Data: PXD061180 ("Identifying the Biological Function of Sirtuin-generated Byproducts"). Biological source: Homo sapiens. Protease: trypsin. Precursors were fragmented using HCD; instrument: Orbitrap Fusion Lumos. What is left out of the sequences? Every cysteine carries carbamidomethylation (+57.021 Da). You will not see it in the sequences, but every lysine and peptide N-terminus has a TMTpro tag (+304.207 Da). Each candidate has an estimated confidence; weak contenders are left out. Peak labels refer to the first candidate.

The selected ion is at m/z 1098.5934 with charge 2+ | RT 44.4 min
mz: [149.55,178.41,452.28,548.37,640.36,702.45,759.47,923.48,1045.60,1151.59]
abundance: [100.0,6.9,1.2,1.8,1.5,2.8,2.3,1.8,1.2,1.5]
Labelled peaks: 452.28 is b(1), 548.37 is y(2), 640.36 is b(3), 702.45 is y(4), 759.47 is y(5), 923.48 is b(6), 1045.60 is y(9), 1151.59 is b(8)
Proposed sequence: FTSPADLDASGAGPGPK (prob. 0.90)
Formula: C85[13C]14H156N20[15N]4O31
Mass error: +0.1 ppm
Explained intensity: 12%
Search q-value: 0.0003
Taxon: Homo sapiens
Precursor neutral mass: 2195.172 Da
Order not fixed by the main ion series: T2-S3, P4-D6, L7-D8, A9-A12, P14-G15, P16-K17